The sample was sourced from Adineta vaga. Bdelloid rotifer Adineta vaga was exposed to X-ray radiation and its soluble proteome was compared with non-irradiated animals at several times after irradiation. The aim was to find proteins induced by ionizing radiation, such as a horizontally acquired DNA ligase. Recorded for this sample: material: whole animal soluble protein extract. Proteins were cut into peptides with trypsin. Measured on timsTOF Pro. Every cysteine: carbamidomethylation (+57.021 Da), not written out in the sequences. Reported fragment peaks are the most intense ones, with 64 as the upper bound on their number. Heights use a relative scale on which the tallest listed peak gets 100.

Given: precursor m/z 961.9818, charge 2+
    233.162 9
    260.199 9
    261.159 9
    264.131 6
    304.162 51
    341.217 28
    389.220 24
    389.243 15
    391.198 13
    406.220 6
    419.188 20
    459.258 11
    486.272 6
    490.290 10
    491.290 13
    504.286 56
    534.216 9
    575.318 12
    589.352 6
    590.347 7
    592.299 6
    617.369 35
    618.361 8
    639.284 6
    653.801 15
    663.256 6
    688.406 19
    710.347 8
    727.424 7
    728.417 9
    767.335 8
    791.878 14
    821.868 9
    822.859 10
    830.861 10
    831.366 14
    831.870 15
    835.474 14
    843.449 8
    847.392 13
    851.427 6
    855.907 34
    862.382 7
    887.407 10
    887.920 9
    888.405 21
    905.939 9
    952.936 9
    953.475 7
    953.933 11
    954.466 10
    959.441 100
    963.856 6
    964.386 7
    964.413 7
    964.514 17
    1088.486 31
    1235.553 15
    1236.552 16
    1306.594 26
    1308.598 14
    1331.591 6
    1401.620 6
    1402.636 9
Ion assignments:
  304.162 y2
  419.188 y3
  534.216 y4
  663.256 y5
  862.382 y7
  959.441 y8
  1088.486 y9
  1235.553 y10
  1306.594 y11
  653.801 y11^2
  710.347 y12^2
  791.878 y13^2
  855.907 y14^2
  341.217 b3
  504.286 b4
  617.369 b5
  688.406 b6
  835.474 b7
  964.514 b8
  1402.636 y12-NH3
  847.392 y14-NH3^2
  486.272 b4-H2O
  953.475 precursor-NH3^2
  391.198 VQY internal
  1236.552 y10+i
Putative peptide: IVQYIAFEPAKEN[+0.9840]DER (prob. 0.99)
PTMs: deamidation on N13
Chemical formula: C86H131N21O29
Theoretical neutral mass: 1921.9422 Da
Mass error: +3.6 ppm
Share of listed intensity explained: 60%
Bonds covered: 12 of 15
Neutral mass: 1921.949 Da
Residues the ladder does not order: I1-V2, A10-K11, E15-R16